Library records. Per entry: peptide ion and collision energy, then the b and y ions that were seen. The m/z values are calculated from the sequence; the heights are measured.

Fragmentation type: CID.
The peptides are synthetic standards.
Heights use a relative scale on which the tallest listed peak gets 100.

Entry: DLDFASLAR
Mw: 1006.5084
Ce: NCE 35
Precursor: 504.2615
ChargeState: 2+
data:
  175.1190: 5  # y1
  229.1183: 23  # b2
  246.1561: 13  # y2
  259.1583: 1  # y5++
  332.6925: 1  # y6++
  344.1452: 38  # b3
  359.2401: 12  # y3
  390.2060: 4  # y7++
  446.2722: 60  # y4
  491.2137: 40  # b4
  517.3093: 77  # y5
  562.2507: 30  # b5
  649.2828: 8  # b6
  664.3777: 45  # y6
  762.3668: 7  # b7
  779.4046: 100  # y7
  833.4039: 7  # b8
  892.4887: 1  # y8

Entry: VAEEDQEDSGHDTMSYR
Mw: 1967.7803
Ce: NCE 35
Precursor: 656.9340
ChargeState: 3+
data:
  213.1108: 1  # y3++
  278.6310: 1  # y4++
  300.1554: 2  # b3
  329.1549: 1  # y5++
  338.1823: 1  # y2
  425.2143: 2  # y3
  429.1980: 2  # b4
  455.1978: 1  # y7++
  483.7085: 3  # y8++
  527.2245: 8  # y9++
  544.2249: 2  # b5
  556.2548: 2  # y4
  584.7380: 9  # y10++
  599.2364: 1  # b11++
  649.2593: 7  # y11++
  657.3025: 1  # y5
  672.2835: 1  # b6
  707.2737: 1  # b13++
  713.2886: 7  # y12++
  770.8021: 26  # y13++
  772.3294: 9  # y6
  801.3261: 1  # b7
  816.3099: 1  # b15++
  835.3234: 37  # y14++
  897.8416: 1  # b16++
  899.8447: 100  # y15++
  909.3883: 1  # y7
  916.3530: 2  # b8
  935.3632: 35  # y16++
  966.4098: 1  # y8
  1003.3851: 1  # b9
  1053.4418: 2  # y9
  1060.4065: 1  # b10
  1168.4688: 1  # y10
  1197.4655: 1  # b11
  1297.5114: 1  # y11
  1413.5400: 1  # b13
  1425.5699: 1  # y12

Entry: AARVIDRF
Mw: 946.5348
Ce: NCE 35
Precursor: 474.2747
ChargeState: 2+
data:
  143.0815: 1  # b2
  166.0863: 5  # y1
  256.1712: 1  # b5++
  299.1826: 8  # b3
  313.6847: 1  # b6++
  322.1874: 74  # y2
  325.1870: 1  # y5++
  391.7352: 26  # b7++
  398.2510: 4  # b4
  403.2376: 6  # y6++
  437.2143: 6  # y3
  438.7561: 3  # y7++
  511.3351: 12  # b5
  550.2984: 14  # y4
  626.3621: 100  # b6
  649.3668: 19  # y5
  782.4631: 1  # b7
  805.4679: 1  # y6
  876.5050: 1  # y7

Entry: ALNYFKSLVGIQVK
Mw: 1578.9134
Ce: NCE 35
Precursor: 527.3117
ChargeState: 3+
data:
  185.1284: 7  # b2
  244.1656: 1  # y4++
  246.1812: 1  # y2
  272.6763: 2  # y5++
  299.1714: 3  # b3
  322.2105: 11  # y6++
  369.2027: 1  # b6++
  374.2398: 2  # y3
  378.7525: 1  # y7++
  412.7187: 1  # b7++
  422.2686: 1  # y8++
  462.2347: 4  # b4
  469.2607: 9  # b8++
  486.3160: 2  # y9++
  487.3239: 8  # y4
  518.7949: 21  # b9++
  544.3453: 55  # y5
  547.3057: 2  # b10++
  559.8502: 8  # y10++
  603.8477: 1  # b11++
  609.3031: 7  # b5
  641.3819: 23  # y11++
  643.4138: 26  # y6
  667.8770: 1  # b12++
  698.4034: 100  # y12++
  717.4112: 2  # b13++
  737.3981: 2  # b6
  754.9454: 1  # y13++
  756.4978: 1  # y7
  824.4301: 3  # b7
  843.5298: 2  # y8
  937.5142: 11  # b8
  971.6248: 1  # y9
  1036.5826: 1  # b9
  1093.6040: 1  # b10
  1206.6881: 1  # b11

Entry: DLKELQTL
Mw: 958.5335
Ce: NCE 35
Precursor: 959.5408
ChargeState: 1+
data:
  357.2133: 7  # b3
  361.2082: 2  # y3
  474.2922: 1  # y4
  486.2558: 39  # b4
  599.3399: 71  # b5
  603.3348: 5  # y5
  727.3985: 100  # b6
  731.4298: 46  # y6
  828.4462: 94  # b7
  844.5139: 79  # y7

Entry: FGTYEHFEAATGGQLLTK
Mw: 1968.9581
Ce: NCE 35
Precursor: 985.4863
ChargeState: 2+
data:
  306.1448: 2  # b3
  361.2445: 7  # y3
  469.2082: 3  # b4
  474.3286: 13  # y4
  480.2797: 1  # y10++
  577.2511: 2  # b10++
  598.2507: 5  # b5
  602.3872: 3  # y5
  618.3351: 3  # y12++
  656.2856: 2  # b12++
  659.4086: 14  # y6
  684.7964: 4  # b13++
  686.8646: 19  # y13++
  716.4301: 34  # y7
  735.3097: 48  # b6
  748.8257: 9  # b14++
  751.3859: 7  # y14++
  805.3677: 18  # b15++
  817.4778: 52  # y8
  832.9175: 14  # y15++
  861.9097: 6  # b16++
  882.3781: 51  # b7
  883.4414: 31  # y16++
  888.5149: 52  # y9
  911.9521: 7  # y17++
  912.4336: 21  # b17++
  959.5520: 59  # y10
  1011.4207: 38  # b8
  1082.4578: 39  # b9
  1088.5946: 83  # y11
  1153.4949: 54  # b10
  1235.6631: 100  # y12
  1254.5426: 29  # b11
  1311.5641: 10  # b12
  1368.5854: 7  # b13
  1372.7219: 68  # y13
  1496.6440: 22  # b14
  1501.7645: 16  # y14
  1609.7281: 22  # b15
  1664.8279: 4  # y15
  1722.8123: 24  # b16
  1822.8970: 1  # y17
  1823.8599: 6  # b17

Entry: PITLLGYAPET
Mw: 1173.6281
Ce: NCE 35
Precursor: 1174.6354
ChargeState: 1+
data:
  346.1609: 1  # y3
  417.1980: 1  # y4
  425.2758: 3  # b4
  538.3599: 6  # b5
  580.2613: 1  # y5
  595.3813: 5  # b6
  637.2828: 1  # y6
  750.3668: 3  # y7
  758.4447: 27  # b7
  829.4818: 100  # b8
  863.4509: 1  # y8
  926.5346: 2  # b9
  964.4986: 1  # y9
  1055.5771: 13  # b10
  1077.5826: 1  # y10

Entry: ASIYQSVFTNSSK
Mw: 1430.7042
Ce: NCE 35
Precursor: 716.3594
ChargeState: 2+
data:
  234.1448: 2  # y2
  272.1605: 5  # b3
  321.1768: 6  # y3
  342.1716: 1  # y6++
  391.7058: 1  # y7++
  435.2198: 26  # y4
  435.2218: 26  # y8++
  435.2238: 26  # b4
  499.2511: 2  # y9++
  536.2675: 29  # y5
  563.2824: 17  # b5
  580.7828: 24  # y10++
  637.3248: 18  # y11++
  650.3144: 7  # b6
  680.8408: 2  # y12++
  683.3359: 83  # y6
  749.3828: 12  # b7
  782.4043: 31  # y7
  869.4363: 100  # y8
  896.4512: 8  # b8
  997.4949: 61  # y9
  997.4989: 61  # b9
  1111.5419: 4  # b10
  1160.5582: 38  # y10
  1198.5739: 4  # b11
  1273.6423: 2  # y11
  1285.6060: 1  # b12
  1360.6743: 1  # y12

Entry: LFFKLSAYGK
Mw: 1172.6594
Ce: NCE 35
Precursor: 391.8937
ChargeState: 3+
data:
  147.1128: 1  # y1
  184.1024: 1  # y3++
  204.1343: 1  # y2
  219.6210: 1  # y4++
  261.1598: 10  # b2
  263.1370: 1  # y5++
  268.6652: 1  # b4++
  319.6790: 1  # y6++
  325.2072: 1  # b5++
  367.1976: 1  # y3
  368.7232: 1  # b6++
  383.7265: 1  # y7++
  404.2418: 1  # b7++
  408.2282: 1  # b3
  438.2347: 1  # y4
  457.2607: 100  # y8++
  485.7735: 1  # b8++
  514.2842: 1  # b9++
  525.2667: 2  # y5
  530.7949: 23  # y9++
  536.3231: 1  # b4
  638.3508: 4  # y6
  649.4072: 1  # b5
  736.4392: 1  # b6
  766.4457: 1  # y7
  807.4763: 1  # b7
  913.5142: 1  # y8

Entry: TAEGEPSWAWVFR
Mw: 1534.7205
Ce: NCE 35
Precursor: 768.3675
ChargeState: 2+
data:
  302.1347: 3  # b3
  322.1874: 8  # y2
  359.1561: 2  # b4
  421.2558: 10  # y3
  476.2454: 1  # y7++
  488.1987: 17  # b5
  524.7718: 5  # y8++
  585.2515: 1  # b6
  589.2931: 1  # y9++
  607.3351: 13  # y4
  617.8038: 1  # y10++
  672.2835: 3  # b7
  678.3722: 11  # y5
  682.3251: 14  # y11++
  717.8437: 1  # y12++
  858.3629: 4  # b8
  864.4515: 4  # y6
  929.4000: 6  # b9
  951.4835: 3  # y7
  1048.5363: 100  # y8
  1115.4792: 10  # b10
  1177.5789: 3  # y9
  1214.5476: 6  # b11
  1234.6003: 8  # y10
  1361.6161: 2  # b12
  1363.6429: 2  # y11

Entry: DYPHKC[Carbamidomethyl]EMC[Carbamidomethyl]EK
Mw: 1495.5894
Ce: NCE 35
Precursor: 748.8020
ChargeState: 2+
data:
  276.1554: 1  # y2
  279.0975: 1  # b2
  376.1503: 1  # b3
  436.1860: 3  # y3
  492.7010: 2  # y7++
  513.2092: 3  # b4
  531.2126: 1  # b8++
  561.2305: 36  # y8++
  567.2265: 6  # y4
  609.7568: 100  # y9++
  611.2279: 3  # b9++
  641.3042: 4  # b5
  675.7492: 5  # b10++
  691.2885: 48  # y10++
  696.2691: 4  # y5
  801.3348: 1  # b6
  856.2997: 18  # y6
  930.3774: 3  # b7
  984.3947: 16  # y7
  1061.4180: 3  # b8
  1121.4536: 4  # y8
  1218.5065: 5  # y9
  1221.4486: 1  # b9
  1350.4912: 2  # b10